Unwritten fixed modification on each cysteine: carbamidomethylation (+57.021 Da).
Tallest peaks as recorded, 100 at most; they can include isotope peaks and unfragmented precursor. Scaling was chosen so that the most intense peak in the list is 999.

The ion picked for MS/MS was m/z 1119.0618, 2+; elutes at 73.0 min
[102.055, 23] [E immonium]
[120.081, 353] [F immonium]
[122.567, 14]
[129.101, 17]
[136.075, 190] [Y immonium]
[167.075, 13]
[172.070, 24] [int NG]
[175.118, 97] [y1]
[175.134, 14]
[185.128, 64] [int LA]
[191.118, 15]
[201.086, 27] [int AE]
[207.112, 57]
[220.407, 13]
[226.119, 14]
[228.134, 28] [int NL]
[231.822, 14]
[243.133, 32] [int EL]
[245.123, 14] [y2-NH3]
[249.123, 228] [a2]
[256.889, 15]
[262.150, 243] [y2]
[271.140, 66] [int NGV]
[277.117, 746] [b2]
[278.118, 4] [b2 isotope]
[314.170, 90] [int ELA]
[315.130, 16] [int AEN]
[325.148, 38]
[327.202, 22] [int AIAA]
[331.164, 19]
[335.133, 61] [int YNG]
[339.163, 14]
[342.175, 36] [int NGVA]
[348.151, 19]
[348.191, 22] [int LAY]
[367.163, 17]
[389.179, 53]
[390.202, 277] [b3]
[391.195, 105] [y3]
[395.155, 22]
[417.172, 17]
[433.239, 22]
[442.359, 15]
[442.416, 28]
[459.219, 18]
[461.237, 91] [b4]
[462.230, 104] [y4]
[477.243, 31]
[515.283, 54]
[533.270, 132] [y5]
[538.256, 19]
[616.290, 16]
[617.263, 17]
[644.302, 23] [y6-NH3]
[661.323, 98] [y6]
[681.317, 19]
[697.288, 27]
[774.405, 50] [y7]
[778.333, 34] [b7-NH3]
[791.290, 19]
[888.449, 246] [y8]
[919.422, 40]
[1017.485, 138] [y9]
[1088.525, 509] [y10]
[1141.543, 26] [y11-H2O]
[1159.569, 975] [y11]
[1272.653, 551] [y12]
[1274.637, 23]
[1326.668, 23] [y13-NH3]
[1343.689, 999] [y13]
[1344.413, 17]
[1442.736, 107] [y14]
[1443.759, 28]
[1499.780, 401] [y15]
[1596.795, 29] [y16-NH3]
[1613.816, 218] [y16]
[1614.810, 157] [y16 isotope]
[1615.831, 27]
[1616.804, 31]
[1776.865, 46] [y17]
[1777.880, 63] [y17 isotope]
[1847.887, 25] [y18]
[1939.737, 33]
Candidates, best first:
1. FELAYNGVAIAAENLQAAESR: 0.99
PTMs: none; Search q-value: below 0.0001; Source protein: Flagellin (HMPREF9195_00385, A0AA87NND2); Order not shown by the fragments: F1-E2

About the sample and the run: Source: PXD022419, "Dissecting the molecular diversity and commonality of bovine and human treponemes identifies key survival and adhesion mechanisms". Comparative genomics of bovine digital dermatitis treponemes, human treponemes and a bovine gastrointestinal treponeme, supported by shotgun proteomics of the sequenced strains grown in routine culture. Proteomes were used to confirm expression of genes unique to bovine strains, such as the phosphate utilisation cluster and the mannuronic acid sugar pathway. Digestion was done with trypsin. These spectra were measured on Q Exactive.